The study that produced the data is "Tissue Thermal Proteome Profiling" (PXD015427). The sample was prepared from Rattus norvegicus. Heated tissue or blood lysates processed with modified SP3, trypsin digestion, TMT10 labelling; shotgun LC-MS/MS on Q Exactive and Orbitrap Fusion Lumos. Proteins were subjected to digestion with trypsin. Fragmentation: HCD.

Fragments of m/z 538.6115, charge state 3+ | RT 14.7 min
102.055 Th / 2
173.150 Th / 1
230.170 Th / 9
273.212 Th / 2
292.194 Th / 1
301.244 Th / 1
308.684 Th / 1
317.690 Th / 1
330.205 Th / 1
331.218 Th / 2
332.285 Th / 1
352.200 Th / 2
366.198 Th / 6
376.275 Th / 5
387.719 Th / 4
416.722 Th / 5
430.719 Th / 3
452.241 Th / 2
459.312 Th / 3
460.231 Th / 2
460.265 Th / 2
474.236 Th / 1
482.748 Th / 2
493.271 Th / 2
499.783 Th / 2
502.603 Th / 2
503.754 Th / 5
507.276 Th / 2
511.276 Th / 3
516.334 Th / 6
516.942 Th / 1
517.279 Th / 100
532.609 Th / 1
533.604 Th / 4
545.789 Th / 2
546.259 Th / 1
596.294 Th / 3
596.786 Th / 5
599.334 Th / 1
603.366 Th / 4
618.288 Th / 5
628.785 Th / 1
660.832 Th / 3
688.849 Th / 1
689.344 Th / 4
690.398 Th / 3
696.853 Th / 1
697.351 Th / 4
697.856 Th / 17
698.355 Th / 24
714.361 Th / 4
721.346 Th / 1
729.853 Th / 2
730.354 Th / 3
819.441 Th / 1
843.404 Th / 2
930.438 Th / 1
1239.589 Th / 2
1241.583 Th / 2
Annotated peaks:
ion	m/z
y1 +K(tmt)	376.275
b1 +(tmt)-T	331.218
b2 +E	460.265
b3²⁺ +R	308.684
b4²⁺ +D	366.198
b5²⁺ +E	430.719
b6²⁺ +S	474.236
b8²⁺ +SG	546.259
y2-CH4SO	459.312
y3-CH4SO	516.334
y4-CH4SO	603.366
y5-CH4SO	690.398
y6-CH4SO	819.441
b3-NH3	599.334
b4-NH3	714.361
b5-NH3	843.404
b6-NH3	930.438
parent-CH4SO³⁺	517.279
parent-H2O³⁺	532.609
Imm-E	102.055
whole tag	230.170
Top hit: (tmt)-TERDESSGM(ox)K(tmt), strong
Modifications: a TMT 6/10/11-plex tag on the N-terminus, oxidation on M9 and a TMT 6/10/11-plex tag on K10 | Chemical formula: C59[13C]8H114N16[15N]2O25S | Calculated mass: 1612.8132 Da | Precursor error: -0.3 ppm | Explained intensity: 56% | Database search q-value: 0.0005 | Protein match: Phosphatidylinositol 3,4,5-trisphosphate 5-phosphatase 1 (Inpp5d, P97573) | Protein's organism: Rattus norvegicus | Precursor neutral mass: 1612.813 Da